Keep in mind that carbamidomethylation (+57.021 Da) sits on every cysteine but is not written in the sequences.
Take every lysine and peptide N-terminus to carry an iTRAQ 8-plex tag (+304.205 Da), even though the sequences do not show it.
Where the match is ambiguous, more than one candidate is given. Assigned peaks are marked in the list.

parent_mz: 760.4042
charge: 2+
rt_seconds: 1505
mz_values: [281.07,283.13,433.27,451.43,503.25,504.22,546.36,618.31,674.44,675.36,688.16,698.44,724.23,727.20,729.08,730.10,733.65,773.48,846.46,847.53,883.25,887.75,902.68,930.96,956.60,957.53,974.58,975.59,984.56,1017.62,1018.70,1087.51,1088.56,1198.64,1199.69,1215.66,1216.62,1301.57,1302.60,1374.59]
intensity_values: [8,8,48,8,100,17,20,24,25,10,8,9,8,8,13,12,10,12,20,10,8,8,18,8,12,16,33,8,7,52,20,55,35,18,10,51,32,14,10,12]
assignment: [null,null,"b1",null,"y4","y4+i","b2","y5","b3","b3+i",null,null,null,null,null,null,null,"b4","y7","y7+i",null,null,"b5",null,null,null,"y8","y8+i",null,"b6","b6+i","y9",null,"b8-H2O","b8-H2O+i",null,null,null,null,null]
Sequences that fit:
* QLQVEDAQER: 99%
Modified residues: only the fixed ones
Bonds covered: 6 of 9
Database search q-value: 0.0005
Precursor neutral mass: 1518.794 Da

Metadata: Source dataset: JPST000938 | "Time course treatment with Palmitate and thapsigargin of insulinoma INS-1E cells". Sample from Rattus rattus. The sample: material: INS-1E insulinoma cells; strain: INS-1E. Proteolytic enzyme: trypsin. Precursors were fragmented using CID; instrument: LTQ Orbitrap Velos. Low-resolution MS/MS; allow 0.5 m/z on fragment masses.